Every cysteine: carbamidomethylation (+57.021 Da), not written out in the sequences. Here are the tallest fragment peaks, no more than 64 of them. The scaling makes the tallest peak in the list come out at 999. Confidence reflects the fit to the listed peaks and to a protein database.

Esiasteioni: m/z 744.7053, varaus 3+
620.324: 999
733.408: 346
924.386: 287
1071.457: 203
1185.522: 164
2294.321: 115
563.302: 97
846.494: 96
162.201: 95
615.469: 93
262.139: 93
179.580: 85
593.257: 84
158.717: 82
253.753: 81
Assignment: ERYSEMQFLMALIGSTLDK
Est. probability: 0.90
Mods: none
Calculated mass: 2231.0966 Da
Mass error: -1.1 ppm
Bonds covered: 7 of 18
Protein: Adenylosuccinate lyase (purB, A0A060HRD3)
Location: 246-264
Protein's organism: Nitrososphaera viennensis
Residues whose order the peaks leave open: E1-Q7, L9-A11, S15-L17, D18-K19
Annotation: y_2 at 262.139, y_5 at 563.302, y_6 at 620.324, y_7 at 733.408, y_8 at 846.494, b_7 at 924.386, b_8 at 1071.457

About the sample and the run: The sample comes from Nitrososphaera viennensis EN76. The study examines how the soil ammonia-oxidizing archaeon Nitrososphaera viennensis responds to copper limitation induced by the chelator TETA. Transcriptomics compared copper-limited and copper-replete cultures. Proteomics covered only two copper-limited cultures harvested on day 13, with no control proteomes. The sample: strain: EN76; material: cells; treatment: copper limitation (TETA chelator); time: 13 days; extract: TRIzol protein extract. Proteins were proteolysed with trypsin. What were the spectra measured on? Q Exactive Plus. Fragment m/z values are singly charged equivalents where a charge could be assigned, and as recorded otherwise.